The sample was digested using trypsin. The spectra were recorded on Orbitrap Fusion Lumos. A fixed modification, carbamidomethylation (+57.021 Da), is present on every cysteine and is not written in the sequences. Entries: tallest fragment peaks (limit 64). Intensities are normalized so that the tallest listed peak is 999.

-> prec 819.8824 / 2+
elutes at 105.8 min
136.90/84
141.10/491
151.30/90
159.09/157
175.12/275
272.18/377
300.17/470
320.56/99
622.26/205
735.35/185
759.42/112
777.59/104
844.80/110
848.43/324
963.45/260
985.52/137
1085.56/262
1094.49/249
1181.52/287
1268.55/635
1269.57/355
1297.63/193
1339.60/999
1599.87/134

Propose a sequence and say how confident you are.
{"IWASSMDLLCTADR": "almost certain"}

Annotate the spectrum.
159.09: immonium W, 175.12: y1+, 272.18: a2+, 300.17: b2+, 622.26: y5+, 735.35: y6+, 848.43: y7+, 963.45: y8+, 1094.49: y9+, 1181.52: y10+, 1268.55: y11+, 1339.60: y12+